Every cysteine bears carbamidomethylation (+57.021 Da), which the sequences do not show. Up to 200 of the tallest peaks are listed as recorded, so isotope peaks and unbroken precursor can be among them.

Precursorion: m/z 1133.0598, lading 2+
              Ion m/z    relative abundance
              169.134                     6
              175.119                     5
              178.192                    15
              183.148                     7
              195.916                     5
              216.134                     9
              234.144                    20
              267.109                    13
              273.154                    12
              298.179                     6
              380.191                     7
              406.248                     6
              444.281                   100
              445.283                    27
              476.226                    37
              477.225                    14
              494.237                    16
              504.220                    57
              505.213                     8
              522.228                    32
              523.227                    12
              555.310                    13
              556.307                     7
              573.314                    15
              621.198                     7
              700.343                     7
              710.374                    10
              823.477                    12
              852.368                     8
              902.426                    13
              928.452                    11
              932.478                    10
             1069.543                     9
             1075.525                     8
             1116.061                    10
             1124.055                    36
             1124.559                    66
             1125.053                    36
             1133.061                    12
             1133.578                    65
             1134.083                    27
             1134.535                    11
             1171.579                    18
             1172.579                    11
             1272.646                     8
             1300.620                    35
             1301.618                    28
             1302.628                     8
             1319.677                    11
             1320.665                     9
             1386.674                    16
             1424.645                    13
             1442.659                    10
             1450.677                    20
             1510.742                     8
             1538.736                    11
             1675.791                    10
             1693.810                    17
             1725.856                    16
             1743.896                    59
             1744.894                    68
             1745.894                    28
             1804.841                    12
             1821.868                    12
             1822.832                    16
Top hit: EPSAHPVEVFSFDLHEPLSK 90%
Modified residues: none; Monoisotopic mass: 2264.1113 Da; Protein: Endosomal/lysosomal proton channel TMEM175 (TMEM175, Q9BSA9); Position in protein: 239-258; Observed mass: 2264.105 Da
Assigned peaks: 234.144 -> y2 +SK, 444.281 -> y4 +PL, 573.314 -> y5 +E, 710.374 -> y6 +H, 823.477 -> y7 +L, 1319.677 -> y11, 1743.896 -> y15, 522.228 -> b5, 1442.659 -> b13, 1821.868 -> b16 +LHE, 216.134 -> y2-H2O, 555.310 -> y5-H2O, 556.307 -> y5-NH3, 1725.856 -> y15-H2O, 932.478 -> y16-NH3²⁺, 504.220 -> b5-H2O, 700.343 -> b7-H2O, 928.452 -> b9-H2O, 1075.525 -> b10-H2O, 1424.645 -> b13-H2O, 902.426 -> b16-H2O²⁺, 494.237 -> a5, 1124.055 -> prec-H2O²⁺, 1124.559 -> prec-NH3²⁺, 1133.061 -> prec²⁺, 267.109 -> int. HE, 380.191 -> int. LHE, 445.283 -> y4 M+1, 523.227 -> b5 M+1, 1125.053 -> prec-NH3²⁺ M+1, 1744.894 -> y15 M+1, 1745.894 -> y15 M+2

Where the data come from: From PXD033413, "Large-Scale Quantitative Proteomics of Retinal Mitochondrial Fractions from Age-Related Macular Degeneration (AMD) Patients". The sample was obtained from Homo sapiens. Proteins were proteolysed with trypsin. MS instrument: Orbitrap Fusion Lumos.